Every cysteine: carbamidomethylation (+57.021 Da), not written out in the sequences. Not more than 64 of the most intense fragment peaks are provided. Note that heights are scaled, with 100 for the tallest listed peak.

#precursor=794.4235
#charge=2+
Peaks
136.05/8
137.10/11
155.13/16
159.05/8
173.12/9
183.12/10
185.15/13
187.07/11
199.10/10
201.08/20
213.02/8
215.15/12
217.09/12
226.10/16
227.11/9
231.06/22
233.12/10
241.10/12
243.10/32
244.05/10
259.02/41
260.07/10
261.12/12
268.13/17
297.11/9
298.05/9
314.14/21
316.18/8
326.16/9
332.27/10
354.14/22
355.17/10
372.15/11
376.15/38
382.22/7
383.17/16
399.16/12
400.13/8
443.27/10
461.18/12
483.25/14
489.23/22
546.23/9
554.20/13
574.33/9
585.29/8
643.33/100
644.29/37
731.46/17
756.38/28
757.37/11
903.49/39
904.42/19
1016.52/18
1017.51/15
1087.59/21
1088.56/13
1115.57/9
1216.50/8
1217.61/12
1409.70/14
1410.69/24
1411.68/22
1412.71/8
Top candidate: EELEALFLPYDLK[Label:13C(6)15N(2)] [99%]
Mods: a heavy SILAC label on K13
Explained intensity: 49%
From protein: RNA cytidine acetyltransferase (NAT10, Q9H0A0)
Organism: Homo sapiens
Precursor neutral mass: 1586.832 Da
Residues the ladder does not order: none
Fragment assignments:
136.05  immonium Y
137.10  y1-H2O
155.13  y1
231.06  a2
241.10  b2-H2O
259.02  b2
268.13  y2
354.14  b3-H2O
372.15  b3
383.17  y3
483.25  b4-H2O
546.23  y4
554.20  b5-H2O
643.33  y5
644.29  y5 iso1
756.38  y6
757.37  y6 iso1
903.49  y7
904.42  y7 iso1
1016.52  y8
1087.59  y9
1088.56  y9 iso1
1216.50  y10

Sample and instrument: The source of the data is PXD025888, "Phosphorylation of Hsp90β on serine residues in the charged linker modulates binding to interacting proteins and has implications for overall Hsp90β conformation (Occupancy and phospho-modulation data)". Material from Homo sapiens was analysed. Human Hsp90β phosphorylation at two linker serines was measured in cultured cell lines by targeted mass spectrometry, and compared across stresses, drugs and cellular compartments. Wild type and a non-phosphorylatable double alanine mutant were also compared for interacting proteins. The data come from Orbitrap Fusion. Fragment m/z values are accurate only to about 0.5.